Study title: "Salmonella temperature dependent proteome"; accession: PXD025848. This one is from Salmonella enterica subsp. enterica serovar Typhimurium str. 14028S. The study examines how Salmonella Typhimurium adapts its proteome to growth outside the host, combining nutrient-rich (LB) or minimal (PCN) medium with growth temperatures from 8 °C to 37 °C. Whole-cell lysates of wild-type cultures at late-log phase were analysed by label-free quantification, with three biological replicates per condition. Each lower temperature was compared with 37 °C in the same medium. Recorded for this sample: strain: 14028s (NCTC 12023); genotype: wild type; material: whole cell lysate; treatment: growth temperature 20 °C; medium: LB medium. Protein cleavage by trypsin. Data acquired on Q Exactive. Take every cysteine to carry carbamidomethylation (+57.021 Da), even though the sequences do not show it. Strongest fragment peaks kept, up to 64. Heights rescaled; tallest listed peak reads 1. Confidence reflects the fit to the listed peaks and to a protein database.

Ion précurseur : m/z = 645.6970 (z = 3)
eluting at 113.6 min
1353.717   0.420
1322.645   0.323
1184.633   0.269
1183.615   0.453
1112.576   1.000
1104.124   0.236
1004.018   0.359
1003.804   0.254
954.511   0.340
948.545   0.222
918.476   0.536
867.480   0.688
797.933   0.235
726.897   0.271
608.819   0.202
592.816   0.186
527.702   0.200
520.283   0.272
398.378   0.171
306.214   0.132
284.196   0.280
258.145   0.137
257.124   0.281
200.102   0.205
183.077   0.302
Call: AQGLLVGLASASPLHMLEK
Probability: 99%
Runners-up: none close
Mods: none | Formula: C86H147N23O25S | Precursor error: +1.7 ppm | Share of listed intensity explained: 58% | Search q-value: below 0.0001 | Stretches of unproven order: A1-Q2, G7-L8, S10-A11, P13-H15, M16-K19
Ion assignments:
1353.717   0.420 [y13]
1322.645   0.323 [unassigned]
1184.633   0.269 [unassigned]
1183.615   0.453 [y11]
1112.576   1.000 [y10]
1104.124   0.236 [unassigned]
1004.018   0.359 [unassigned]
1003.804   0.254 [unassigned]
954.511   0.340 [y8]
948.545   0.222 [unassigned]
918.476   0.536 [unassigned]
867.480   0.688 [y7]
797.933   0.235 [unassigned]
726.897   0.271 [y14^2+]
608.819   0.202 [unassigned]
592.816   0.186 [unassigned]
527.702   0.200 [unassigned]
520.283   0.272 [y4]
398.378   0.171 [unassigned]
306.214   0.132 [unassigned]
284.196   0.280 [internal GLL]
258.145   0.137 [y2-18]
257.124   0.281 [b3]
200.102   0.205 [b2]
183.077   0.302 [b2-17]